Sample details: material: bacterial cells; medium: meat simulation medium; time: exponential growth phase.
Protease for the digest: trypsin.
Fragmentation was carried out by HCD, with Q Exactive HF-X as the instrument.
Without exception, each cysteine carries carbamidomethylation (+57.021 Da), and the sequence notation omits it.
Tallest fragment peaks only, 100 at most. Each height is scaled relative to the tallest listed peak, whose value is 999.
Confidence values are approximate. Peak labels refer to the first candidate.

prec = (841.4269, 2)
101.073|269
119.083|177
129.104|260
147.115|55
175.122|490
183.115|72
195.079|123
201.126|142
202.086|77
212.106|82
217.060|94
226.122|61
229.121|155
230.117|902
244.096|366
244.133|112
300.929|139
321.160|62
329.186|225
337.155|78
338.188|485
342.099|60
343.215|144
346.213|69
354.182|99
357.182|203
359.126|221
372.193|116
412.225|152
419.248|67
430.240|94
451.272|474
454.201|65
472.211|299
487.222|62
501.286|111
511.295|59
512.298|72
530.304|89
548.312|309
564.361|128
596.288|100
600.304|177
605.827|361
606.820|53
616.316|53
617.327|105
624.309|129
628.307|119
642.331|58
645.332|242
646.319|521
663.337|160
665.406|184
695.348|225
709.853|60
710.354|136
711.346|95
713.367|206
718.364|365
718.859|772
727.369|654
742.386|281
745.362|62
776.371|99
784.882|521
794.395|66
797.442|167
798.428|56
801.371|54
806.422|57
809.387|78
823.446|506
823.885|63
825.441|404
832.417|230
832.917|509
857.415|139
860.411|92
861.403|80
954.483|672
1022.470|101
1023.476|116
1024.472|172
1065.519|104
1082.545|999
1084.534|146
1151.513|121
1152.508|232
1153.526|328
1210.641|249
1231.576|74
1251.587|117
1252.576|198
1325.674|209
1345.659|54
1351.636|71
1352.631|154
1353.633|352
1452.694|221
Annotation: 175.12 -> y1+ +R, 338.19 -> y2+ +Y, 451.27 -> y3+ +I, 564.36 -> y4+ +I, 665.41 -> y5+ +T, 825.44 -> y6+ +C, 954.48 -> y7+ +E, 1082.55 -> y8+ +Q, 1210.64 -> y9+ +K, 605.83 -> y9++, 1325.67 -> y10+ +D, 663.34 -> y10++, 727.37 -> y11++ +Q, 784.88 -> y12++ +D, 229.12 -> b2+ +ID, 357.18 -> b3+ +Q, 472.21 -> b4+ +D, 600.30 -> b5+ +K, 857.42 -> b7+ +QE, 1231.58 -> b10+ +CTI, 321.16 -> y2-NH3+, 1065.52 -> y8-NH3+, 718.36 -> y11-H2O++, 718.86 -> y11-NH3++, 776.37 -> y12-NH3++, 454.20 -> b4-H2O+, 710.35 -> b6-H2O+, 711.35 -> b6-NH3+, 745.36 -> b12-H2O++, 201.13 -> a2+, 329.19 -> a3+, 832.42 -> precursor-H2O++, 832.92 -> precursor-NH3++, 244.10 -> DQ internal, 244.13 -> DK internal, 359.13 -> DQD internal, 372.19 -> QDK internal, 487.22 -> DQDK internal, 101.07 -> imm. Q
Sequence: IDQDKQECTIIYR 0.99
Calculated monoisotopic mass: 1680.8141 Da; Precursor mass error: +14.9 ppm; Explained intensity: 55%; Backbone bonds with an ion: 12 of 12; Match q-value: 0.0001; Source protein: Dihydroorotate dehydrogenase B (NAD(+)), electron transfer subunit (pyrK, A0A1D2LXU4); Residues: 57-69; Measured neutral mass: 1680.839 Da
Probable second peptide in the scan: TQVTVEYNEDGTPAR (2+, m/z 840.41): 230.12 -> b2+, 343.22 -> y3+, 501.29 -> y5+, 616.32 -> y6+, 1022.47 -> y9+, 1151.51 -> y10+, 1351.64 -> y12+